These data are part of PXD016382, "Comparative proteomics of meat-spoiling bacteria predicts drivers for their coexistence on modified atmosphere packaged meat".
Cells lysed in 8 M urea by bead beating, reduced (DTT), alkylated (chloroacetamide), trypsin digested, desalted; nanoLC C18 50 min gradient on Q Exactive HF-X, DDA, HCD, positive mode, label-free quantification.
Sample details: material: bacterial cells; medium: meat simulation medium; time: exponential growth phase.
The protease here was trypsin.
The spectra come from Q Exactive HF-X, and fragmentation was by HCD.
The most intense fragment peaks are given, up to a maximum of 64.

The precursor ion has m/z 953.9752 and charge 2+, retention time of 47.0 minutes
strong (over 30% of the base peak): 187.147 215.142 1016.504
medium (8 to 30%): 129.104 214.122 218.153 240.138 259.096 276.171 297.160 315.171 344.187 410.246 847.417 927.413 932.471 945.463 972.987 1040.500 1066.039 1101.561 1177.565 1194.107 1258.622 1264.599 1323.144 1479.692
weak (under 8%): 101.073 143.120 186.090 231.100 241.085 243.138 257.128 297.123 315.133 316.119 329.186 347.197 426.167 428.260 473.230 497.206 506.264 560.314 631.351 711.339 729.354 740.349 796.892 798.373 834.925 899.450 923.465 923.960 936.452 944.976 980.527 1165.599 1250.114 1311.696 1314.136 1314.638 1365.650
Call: (carb)-GITINTSHIEYETETR (75%)
Ions assigned: {"y(2)": 276.171, "y(4)": 506.264, "y(6)": 798.373, "y(7)": 927.413, "y(8)": 1040.500, "y(9)": 1177.565, "y(10)": 1264.599, "y(11)": 1365.650, "y(12)": 1479.692, "y(12)++": 740.349, "y(13)++": 796.892, "y(14)++": 847.417, "b(2)": 214.122, "b(3)": 315.171, "b(4)": 428.260, "b(9)": 980.527, "b(3)-H2O": 297.160, "b(4)-H2O": 410.246, "prec-H2O++": 944.976, "prec-NH3++": 945.463, "int TIN": 329.186}